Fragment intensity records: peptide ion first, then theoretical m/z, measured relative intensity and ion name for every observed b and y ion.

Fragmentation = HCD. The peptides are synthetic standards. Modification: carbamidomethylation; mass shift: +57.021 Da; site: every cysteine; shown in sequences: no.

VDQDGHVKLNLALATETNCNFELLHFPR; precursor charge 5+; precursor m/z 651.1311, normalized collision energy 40
  175.119|434 "y1"
  215.103|235 "b2"
  272.172|999 "y2"
  278.653|246 "y4++"
  335.195|61 "y5++"
  343.161|59 "b3"
  391.737|94 "y6++"
  419.240|928 "y3"
  456.259|44 "y7++"
  458.188|37 "b4"
  496.762|15 "b9++"
  529.793|159 "y8++"
  553.783|61 "b10++"
  556.299|941 "y4"
  586.814|83 "y9++"
  610.325|112 "b11++"
  645.844|154 "b12++"
  652.269|244 "b6"
  666.830|97 "y10++"
  669.383|529 "y5"
  702.386|72 "b13++"
  723.851|45 "y11++"
  737.904|20 "b14++"
  751.337|193 "b7"
  774.375|45 "y12++"
  782.467|390 "y6"
  788.428|23 "b15++"
  879.432|52 "b8"
  911.510|324 "y7"
  992.516|26 "b9"
  1058.578|192 "y8"
  1106.559|43 "b10"
  1172.621|123 "y9"
  1290.680|53 "b12"
  1332.652|58 "y10"
  1446.695|25 "y11"

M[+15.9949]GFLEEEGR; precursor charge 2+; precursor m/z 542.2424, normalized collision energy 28
  175.119|19 "y1"
  205.064|310 "b2"
  232.140|145 "y2"
  352.133|664 "b3"
  361.183|142 "y3"
  366.680|31 "y6++"
  440.214|35 "y7++"
  465.217|49 "b4"
  490.226|333 "y4"
  594.259|27 "b5"
  619.268|776 "y5"
  732.352|999 "y6"
  852.344|6 "b7"
  879.421|285 "y7"
  936.442|258 "y8"

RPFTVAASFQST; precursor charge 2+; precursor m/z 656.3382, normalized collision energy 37
  120.066|278 "y1"
  207.098|214 "y2"
  254.161|44 "b2"
  335.156|38 "y3"
  336.695|105 "b6++"
  372.214|71 "b7++"
  401.230|26 "b3"
  415.730|71 "b8++"
  502.277|81 "b4"
  596.809|10 "b11++"
  601.346|317 "b5"
  672.383|414 "b6"
  743.420|555 "b7"
  830.452|999 "b8"
  977.520|492 "b9"
  1105.579|242 "b10"
  1192.611|10 "b11"

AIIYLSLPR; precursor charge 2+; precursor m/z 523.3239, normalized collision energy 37
  175.119|60 "y1"
  185.128|506 "b2"
  272.172|157 "y2"
  298.213|159 "b3"
  385.256|83 "y3"
  431.263|9 "y7++"
  461.276|22 "b4"
  472.288|501 "y4"
  585.372|713 "y5"
  748.435|999 "y6"
  861.519|578 "y7"
  974.603|5 "y8"

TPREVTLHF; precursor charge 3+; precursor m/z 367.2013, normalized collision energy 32
  166.086|999 "y1"
  178.108|67 "b3++"
  199.108|33 "b2"
  242.629|49 "b4++"
  292.164|51 "b5++"
  303.145|993 "y2"
  355.209|197 "b3"
  416.229|132 "y3"
  451.248|108 "y7++"
  484.251|238 "b4"
  499.775|616 "y8++"
  517.277|159 "y4"
  583.320|391 "b5"
  684.367|67 "b6"
  797.452|52 "b7"

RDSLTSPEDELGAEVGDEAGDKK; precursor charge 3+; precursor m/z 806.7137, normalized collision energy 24
  147.113|96 "y1"
  272.135|38 "b2"
  275.208|370 "y2"
  324.172|31 "y6++"
  379.196|23 "b7++"
  410.196|51 "y8++"
  443.717|23 "b8++"
  447.256|82 "y4"
  459.730|132 "y9++"
  472.251|87 "b4"
  501.230|128 "b9++"
  518.293|137 "y5"
  524.251|159 "y10++"
  559.770|161 "y11++"
  565.752|444 "b10++"
  573.299|240 "b5"
  588.281|378 "y12++"
  622.294|202 "b11++"
  644.823|268 "y13++"
  647.336|237 "y6"
  650.804|458 "b12++"
  660.331|589 "b6"
  686.323|283 "b13++"
  709.344|102 "y14++"
  750.844|430 "b14++"
  762.363|122 "y7"
  766.857|103 "y15++"
  800.378|223 "b15++"
  819.384|999 "y8"
  828.889|28 "b16++"
  879.905|113 "y17++"
  886.403|210 "b17++"
  886.427|210 "b8"
  918.453|490 "y9"
  923.421|41 "y18++"
  950.924|75 "b18++"
  986.443|40 "b19++"
  1001.453|210 "b9"
  1030.487|28 "y20++"
  1047.495|311 "y10"
  1072.467|123 "b21++"
  1118.532|172 "y11"
  1130.496|590 "b10"
  1131.516|245 "y22++"
  1136.514|19 "b22++"
  1175.554|601 "y12"
  1243.580|209 "b11"
  1288.638|83 "y13"
  1300.602|127 "b12"
  1371.639|99 "b13"
  1500.681|93 "b14"
  1599.750|24 "b15"
  1771.798|28 "b17"

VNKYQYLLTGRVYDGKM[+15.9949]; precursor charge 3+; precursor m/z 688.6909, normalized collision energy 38
  166.053|999 "y1"
  214.119|183 "b2"
  294.148|117 "y2"
  342.214|83 "b3"
  351.170|192 "y3"
  466.197|62 "y4"
  505.277|171 "b4"
  521.753|52 "y9++"
  578.295|46 "y10++"
  629.260|29 "y5"
  633.336|54 "b5"
  634.837|41 "y11++"
  716.369|57 "y12++"
  780.398|50 "y13++"
  796.399|38 "b6"
  861.930|43 "y14++"
  941.451|88 "y8"
  1042.499|170 "y9"
  1155.583|137 "y10"
  1268.667|91 "y11"
  1431.730|51 "y12"

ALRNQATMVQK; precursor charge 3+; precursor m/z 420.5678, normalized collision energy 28
  147.113|999 "y1"
  185.128|146 "b2"
  275.171|179 "y2"
  292.169|187 "b5++"
  374.240|356 "y3"
  455.272|163 "b4"
  505.280|277 "y4"
  538.287|393 "y9++"
  583.331|451 "b5"
  594.830|147 "y10++"
  606.328|684 "y5"
  654.368|135 "b6"
  677.365|135 "y6"
  755.416|94 "b7"

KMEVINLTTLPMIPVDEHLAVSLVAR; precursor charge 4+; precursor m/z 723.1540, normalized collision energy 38
  175.119|163 "y1"
  246.156|59 "y2"
  260.143|27 "b2"
  301.173|19 "b5++"
  345.224|55 "y3"
  358.194|47 "b6++"
  389.185|76 "b3"
  414.736|27 "b7++"
  458.309|54 "y4"
  465.260|25 "b8++"
  483.298|102 "y9++"
  488.254|217 "b4"
  545.341|318 "y5"
  547.819|48 "y10++"
  601.338|253 "b5"
  605.333|178 "y11++"
  644.409|275 "y6"
  654.867|74 "y12++"
  703.394|999 "y13++"
  715.446|671 "y7"
  759.936|134 "y14++"
  801.454|12 "y22+++"
  828.530|478 "y8"
  873.982|49 "y16++"
  898.488|11 "b16++"
  929.512|53 "b8"
  965.589|298 "y9"
  1030.560|108 "b9"
  1031.572|58 "y19++"
  1094.632|218 "y10"
  1143.644|42 "b10"
  1209.659|195 "y11"
  1308.727|91 "y12"
  1405.780|705 "y13"
  1518.864|22 "y14"
  1649.904|13 "y15"

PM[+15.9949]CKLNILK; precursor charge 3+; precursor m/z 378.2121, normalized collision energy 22
  147.113|771 "y1"
  244.166|91 "y4++"
  245.095|101 "b2"
  260.197|144 "y2"
  267.114|138 "b4++"
  300.708|98 "y5++"
  323.656|208 "b5++"
  373.281|175 "y3"
  380.678|144 "b6++"
  437.220|608 "b7++"
  444.770|426 "y7++"
  487.324|354 "y4"
  493.762|282 "b8++"
  518.288|999 "y8++"
  533.221|177 "b4"
  600.408|180 "y5"

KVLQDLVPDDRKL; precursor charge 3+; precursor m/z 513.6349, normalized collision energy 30
  132.102|17 "y1"
  208.653|15 "y3++"
  228.171|8 "b2"
  266.166|31 "y4++"
  292.674|38 "b5++"
  323.680|6 "y5++"
  341.255|15 "b3"
  349.216|37 "b6++"
  372.206|735 "y6++"
  398.750|6 "b7++"
  416.298|28 "y3"
  421.740|29 "y7++"
  469.313|18 "b4"
  478.282|10 "y8++"
  531.325|131 "y4"
  584.340|335 "b5"
  599.825|7 "y10++"
  646.352|76 "y5"
  656.367|52 "y11++"
  697.424|539 "b6"
  705.901|40 "y12++"
  743.405|999 "y6"
  796.493|152 "b7"
  842.473|30 "y7"
  1070.584|7 "y9"

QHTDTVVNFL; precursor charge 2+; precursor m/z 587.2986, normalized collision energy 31
  132.102|147 "y1"
  266.125|115 "b2"
  279.170|652 "y2"
  367.172|60 "b3"
  391.196|43 "b7++"
  393.213|51 "y3"
  482.199|53 "b4"
  583.247|276 "b5"
  682.315|999 "b6"
  781.384|534 "b7"
  895.427|561 "b8"
  1042.495|67 "b9"

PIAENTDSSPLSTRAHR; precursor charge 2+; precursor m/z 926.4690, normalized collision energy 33
  175.119|718 "y1"
  211.144|65 "b2"
  282.181|131 "b3"
  312.178|38 "y2"
  383.215|120 "y3"
  411.224|164 "b4"
  556.302|999 "y10++"
  664.339|50 "y12++"
  721.361|304 "y13++"
  741.341|389 "b7"
  821.401|155 "y15++"
  1111.597|436 "y10"
  1677.819|129 "b16"